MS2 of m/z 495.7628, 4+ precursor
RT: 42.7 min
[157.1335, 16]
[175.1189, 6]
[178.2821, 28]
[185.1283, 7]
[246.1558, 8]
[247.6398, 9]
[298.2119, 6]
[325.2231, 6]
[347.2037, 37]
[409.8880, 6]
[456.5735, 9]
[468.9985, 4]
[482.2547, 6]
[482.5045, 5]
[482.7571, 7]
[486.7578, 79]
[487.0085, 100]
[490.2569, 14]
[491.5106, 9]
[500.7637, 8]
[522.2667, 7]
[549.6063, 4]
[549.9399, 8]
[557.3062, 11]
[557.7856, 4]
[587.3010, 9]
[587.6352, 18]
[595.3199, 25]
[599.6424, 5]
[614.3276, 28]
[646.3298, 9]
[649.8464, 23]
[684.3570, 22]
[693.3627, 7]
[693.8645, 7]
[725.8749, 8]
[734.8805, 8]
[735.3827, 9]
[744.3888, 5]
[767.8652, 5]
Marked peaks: [(175.1189, "y1"), (246.1558, "y2"), (347.2037, "y3"), (247.6398, "y4(2+)"), (595.3199, "y5"), (185.1283, "b2"), (298.2119, "b3"), (500.7637, "b9(2+)"), (557.3062, "b10(2+)"), (614.3276, "b11(2+)"), (409.8880, "b11(3+)"), (649.8464, "b12(2+)"), (693.3627, "b13(2+)"), (735.3827, "y7-H2O"), (684.3570, "b13-H2O(2+)"), (734.8805, "b14-H2O(2+)"), (157.1335, "a2"), (491.5106, "parent-NH3(4+)"), (693.8645, "b13(2+) iso1")]
Best match: ALILHADHELNASTFTAR
Chance of being right: 99%
Precursor mass error: -0.2 ppm | Share of listed intensity explained: 42% | Cleavages seen: 11 of 17 | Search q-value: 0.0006 | Organism: Bacillus subtilis | Measured neutral mass: 1979.022 Da

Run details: The sample is from Bacillus subtilis subsp. subtilis str. 168. Experimental condition: strain: 168; material: cells, soluble proteome; treatment: in-cell crosslinking with DSSO; extract: crosslinked peptides enriched by cation exchange and size exclusion chromatography. Proteins were subjected to digestion with trypsin. Acquisition was done on Orbitrap Fusion Lumos.